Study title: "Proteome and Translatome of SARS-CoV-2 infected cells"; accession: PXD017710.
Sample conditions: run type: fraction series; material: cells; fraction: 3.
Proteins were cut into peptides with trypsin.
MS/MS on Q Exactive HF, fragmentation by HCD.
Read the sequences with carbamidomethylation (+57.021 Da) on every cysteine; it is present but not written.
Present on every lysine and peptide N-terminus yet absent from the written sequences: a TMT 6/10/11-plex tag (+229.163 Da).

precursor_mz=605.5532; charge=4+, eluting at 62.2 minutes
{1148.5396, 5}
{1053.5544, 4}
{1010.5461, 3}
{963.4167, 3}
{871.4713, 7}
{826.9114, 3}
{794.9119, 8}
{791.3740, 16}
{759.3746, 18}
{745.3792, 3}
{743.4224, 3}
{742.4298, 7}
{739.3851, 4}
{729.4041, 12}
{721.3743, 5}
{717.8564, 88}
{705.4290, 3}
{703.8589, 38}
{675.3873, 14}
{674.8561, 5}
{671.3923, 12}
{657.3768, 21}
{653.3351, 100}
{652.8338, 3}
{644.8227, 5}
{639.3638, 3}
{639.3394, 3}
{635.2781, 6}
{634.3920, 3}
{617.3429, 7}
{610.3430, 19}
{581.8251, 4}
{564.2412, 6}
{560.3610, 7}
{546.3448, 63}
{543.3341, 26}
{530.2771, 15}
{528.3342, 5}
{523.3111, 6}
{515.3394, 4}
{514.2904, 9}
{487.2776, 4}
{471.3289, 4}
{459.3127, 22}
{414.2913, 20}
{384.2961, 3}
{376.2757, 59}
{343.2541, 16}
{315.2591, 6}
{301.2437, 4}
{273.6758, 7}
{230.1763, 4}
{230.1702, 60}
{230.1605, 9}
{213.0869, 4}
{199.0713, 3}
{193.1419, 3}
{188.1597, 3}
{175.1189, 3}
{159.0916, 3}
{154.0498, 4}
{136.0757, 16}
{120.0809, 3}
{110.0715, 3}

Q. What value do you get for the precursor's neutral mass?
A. 2418.184 Da [(m/z − 1.00728) × 4].

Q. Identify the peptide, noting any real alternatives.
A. LAEQAERYDEM[Oxidation]VESM[Oxidation]K [confident, 99%]

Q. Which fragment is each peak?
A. b9++ (653.3351), b10++ (717.8564), y3-CH4SO+ (546.3448), whole tag (230.1702), y1+ (376.2757), b3+ (543.3341), y2-CH4SO+ (459.3127), b2+ (414.2913), y3+ (610.3430), b1+ (343.2541), b11++ (791.3740), Imm-Y (136.0757), y4-CH4SO+ (675.3873), b4+ (671.3923), b7++ (514.2904), b5+ (742.4298), b6+ (871.4713), y2+ (523.3111), ERYD internal (564.2412), a1+ (315.2591), b9-NH3++ (644.8227), y4-H2O+ (721.3743), y4+ (739.3851), a3+ (515.3394), b7-NH3+ (1010.5461)

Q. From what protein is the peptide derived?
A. 14-3-3 protein epsilon (YWHAE, P62258), residues 13 to 28.